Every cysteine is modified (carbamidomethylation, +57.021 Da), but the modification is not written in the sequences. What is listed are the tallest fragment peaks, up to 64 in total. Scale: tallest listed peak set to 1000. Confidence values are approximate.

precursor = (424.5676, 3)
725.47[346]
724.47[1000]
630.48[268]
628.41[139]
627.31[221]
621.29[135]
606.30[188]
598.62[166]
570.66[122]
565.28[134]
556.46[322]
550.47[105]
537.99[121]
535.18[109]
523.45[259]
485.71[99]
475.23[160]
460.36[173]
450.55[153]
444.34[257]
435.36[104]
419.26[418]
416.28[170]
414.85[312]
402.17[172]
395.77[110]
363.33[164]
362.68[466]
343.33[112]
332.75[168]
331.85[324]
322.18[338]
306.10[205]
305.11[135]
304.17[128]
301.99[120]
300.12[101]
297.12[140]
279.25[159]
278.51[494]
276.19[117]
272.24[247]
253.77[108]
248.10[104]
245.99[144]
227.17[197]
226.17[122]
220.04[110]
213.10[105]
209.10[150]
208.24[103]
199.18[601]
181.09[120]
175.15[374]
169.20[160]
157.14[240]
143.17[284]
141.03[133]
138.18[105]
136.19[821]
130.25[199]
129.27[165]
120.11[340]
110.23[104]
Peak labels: 110.23 (immonium H), 120.11 (immonium F), 136.19 (immonium Y), 157.14 (y1-18), 175.15 (y1), 199.18 (a2), 227.17 (b2), 304.17 (y2-18), 322.18 (y2), 362.68 (y6^2), 419.26 (y3), 444.34 (y7^2), 523.45 (y9^2), 556.46 (y4), 627.31 (y5), 724.47 (y6), 725.47 (y6+i)
Plausible peptides:
#1 IIGTYPAHPFR - 99%
PTMs: none; Chemical formula: C61H90N16O14; Theoretical neutral mass: 1270.6822 Da; Explained intensity: 46%; Backbone bonds with an ion: 8 of 10; Neutral mass: 1270.681 Da

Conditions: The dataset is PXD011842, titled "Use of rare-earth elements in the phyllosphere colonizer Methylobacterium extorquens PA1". Origin (species): Methylorubrum extorquens PA1. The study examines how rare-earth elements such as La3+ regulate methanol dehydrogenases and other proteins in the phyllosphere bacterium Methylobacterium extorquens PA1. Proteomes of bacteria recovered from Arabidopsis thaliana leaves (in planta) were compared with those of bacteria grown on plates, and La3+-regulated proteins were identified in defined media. Experimental condition: strain: PA1; material: bacterial cells; setting: in planta (Arabidopsis thaliana phyllosphere). Protease: trypsin. How were the spectra acquired? On Orbitrap Fusion, using HCD. Fragment masses are of low resolution, good to about 0.5 m/z.